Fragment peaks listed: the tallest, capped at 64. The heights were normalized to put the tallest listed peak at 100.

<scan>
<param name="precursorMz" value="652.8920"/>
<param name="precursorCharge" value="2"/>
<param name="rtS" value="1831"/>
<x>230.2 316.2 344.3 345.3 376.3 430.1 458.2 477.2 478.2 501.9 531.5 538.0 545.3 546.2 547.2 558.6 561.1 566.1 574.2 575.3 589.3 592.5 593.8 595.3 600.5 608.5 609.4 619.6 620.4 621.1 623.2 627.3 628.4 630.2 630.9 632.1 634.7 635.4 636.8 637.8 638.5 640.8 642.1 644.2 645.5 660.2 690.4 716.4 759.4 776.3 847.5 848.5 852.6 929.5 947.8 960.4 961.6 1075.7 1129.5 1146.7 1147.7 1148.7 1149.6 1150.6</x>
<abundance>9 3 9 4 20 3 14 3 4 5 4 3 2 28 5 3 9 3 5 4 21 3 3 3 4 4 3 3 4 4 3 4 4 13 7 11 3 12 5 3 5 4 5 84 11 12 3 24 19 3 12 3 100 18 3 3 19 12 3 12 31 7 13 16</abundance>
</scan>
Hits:
#1 (+229.16)-NNMAVK(+42.01)K(+229.16) - high, 99%
Mods: a TMT 6/10/11-plex tag on the N-terminus, acetylation on K6 and a TMT 6/10/11-plex tag on K7
Chemical formula: C51[13C]8H103N13[15N]2O15S
Calculated monoisotopic mass: 1303.7688 Da
Precursor error: +0.5 ppm
Explained intensity: 44%
Protein match: CCAAT/enhancer-binding protein gamma (CEBPG, P53567)
Neutral mass: 1303.769 Da
Order not fixed by the main ion series: none
Assigned peaks: y1+ 376.3, y2+ 546.2, y3+ 645.5, y4+ 716.4, y5+ 847.5, y6+ 961.6, b1+ 344.3, b2+ 458.2, b3+ 589.3, b4+ 660.2, b5+ 759.4, b6+ 929.5, a1+ 316.2, p-H2O++ 644.2, y2+ M+1 547.2, y5+ M+1 848.5

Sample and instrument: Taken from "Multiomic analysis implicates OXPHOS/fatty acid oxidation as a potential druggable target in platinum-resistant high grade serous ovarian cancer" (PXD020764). Sample from Homo sapiens. Sample conditions: material: cells; health: high grade serous ovarian cancer; extract: acetyl-lysine peptide enrichment (acetylome); multiplexed conditions: cell line pairs (platinum-sensitive and resistant), carboplatin 8 h, 24 h or vehicle, plus bridge channel. The enzyme used for digestion was trypsin. Which instrument and fragmentation? Orbitrap Fusion and CID. Expect fragment mass errors of up to 0.5 m/z.